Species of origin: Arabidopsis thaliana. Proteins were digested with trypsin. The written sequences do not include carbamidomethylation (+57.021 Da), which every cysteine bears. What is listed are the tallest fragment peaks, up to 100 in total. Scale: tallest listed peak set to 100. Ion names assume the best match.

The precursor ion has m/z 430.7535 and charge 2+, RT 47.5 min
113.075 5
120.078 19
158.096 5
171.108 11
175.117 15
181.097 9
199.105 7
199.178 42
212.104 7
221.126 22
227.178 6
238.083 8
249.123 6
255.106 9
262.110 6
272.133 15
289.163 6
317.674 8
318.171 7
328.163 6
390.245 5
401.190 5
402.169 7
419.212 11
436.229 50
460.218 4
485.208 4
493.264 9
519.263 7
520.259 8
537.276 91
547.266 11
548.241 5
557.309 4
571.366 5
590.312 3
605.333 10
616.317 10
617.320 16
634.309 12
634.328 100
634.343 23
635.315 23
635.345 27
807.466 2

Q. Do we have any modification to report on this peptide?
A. No modifications to list.

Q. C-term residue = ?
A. That is arginine (R).

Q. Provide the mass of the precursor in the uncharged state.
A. Neutral mass: 859.492 Da; formula: (m/z − 1.00728) × 2.

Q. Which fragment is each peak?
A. y5 634.328 | y4 537.276 | y3 436.229 | a2 199.178 | int TF-CO 221.126 | imm F 120.078 | y2-NH3 272.133 | y1 175.117 | y3-NH3 419.212 | y5-H2O 616.317 | int PT-H2O 181.097 | y5++ 317.674 | y4-NH3 520.259 | int PT 199.105 | y4-H2O 519.263 | y2 289.163 | b2 227.178 | int TF 249.123 | int PTFN 460.218

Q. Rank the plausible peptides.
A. LIPTFNR
Match probability: 0.99